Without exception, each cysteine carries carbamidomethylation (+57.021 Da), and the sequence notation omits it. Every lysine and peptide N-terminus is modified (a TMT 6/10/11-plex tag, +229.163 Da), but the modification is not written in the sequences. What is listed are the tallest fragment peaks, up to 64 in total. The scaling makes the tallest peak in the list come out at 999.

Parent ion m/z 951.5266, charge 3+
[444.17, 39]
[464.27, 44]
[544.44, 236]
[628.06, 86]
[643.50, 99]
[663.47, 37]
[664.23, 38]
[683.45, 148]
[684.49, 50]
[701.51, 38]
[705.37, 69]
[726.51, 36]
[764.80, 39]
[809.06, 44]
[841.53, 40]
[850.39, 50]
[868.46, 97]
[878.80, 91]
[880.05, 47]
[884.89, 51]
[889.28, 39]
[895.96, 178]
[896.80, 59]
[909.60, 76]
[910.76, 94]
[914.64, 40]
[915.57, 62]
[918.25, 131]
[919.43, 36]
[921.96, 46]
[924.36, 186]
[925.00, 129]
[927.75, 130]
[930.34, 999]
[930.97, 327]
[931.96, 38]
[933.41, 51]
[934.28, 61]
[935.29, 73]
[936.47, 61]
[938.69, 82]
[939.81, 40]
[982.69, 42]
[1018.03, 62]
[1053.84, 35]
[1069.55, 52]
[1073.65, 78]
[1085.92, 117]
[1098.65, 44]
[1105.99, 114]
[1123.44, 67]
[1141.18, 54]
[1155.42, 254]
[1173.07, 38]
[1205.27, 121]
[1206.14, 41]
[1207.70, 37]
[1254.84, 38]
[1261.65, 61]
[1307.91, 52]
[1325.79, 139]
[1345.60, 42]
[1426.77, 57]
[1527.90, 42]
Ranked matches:
- TLPAAPASTNTTATPSLTHM[+15.9949]VPAK (confidence 0.99)
Modifications: oxidation on M20
Molecular formula: C119[13C]8H212N30[15N]2O39S
Precursor error: +2.1 ppm
Intensity explained: 32%
Backbone bonds with an ion: 9 of 23
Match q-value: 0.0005
Precursor neutral mass: 2851.558 Da
Order not fixed by the main ion series: P3-A5, P6-S8, T9-T11, T12-T14, P15-T18, H19-M20, P22-K24
Fragment matches: y3 (544.44); b11++ (628.06); y4 (643.50); y10++ (663.47); b5 (683.45); b5 M+1 (684.49); y6-H2O (909.60); y6 (927.75); b8 (938.69); b8 M+1 (939.81); y19++ (1085.92); b20++ (1105.99); b21++ (1155.42); y22++ (1205.27); b11 (1254.84); y23++ (1261.65); y10 (1325.79); b14 (1527.90)

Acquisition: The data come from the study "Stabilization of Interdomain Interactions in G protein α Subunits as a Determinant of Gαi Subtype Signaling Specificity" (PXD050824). The sample was taken from Homo sapiens. Digest: trypsin. Recorded with CID fragmentation (instrument: Orbitrap Fusion). Fragment tolerance: 0.5 m/z.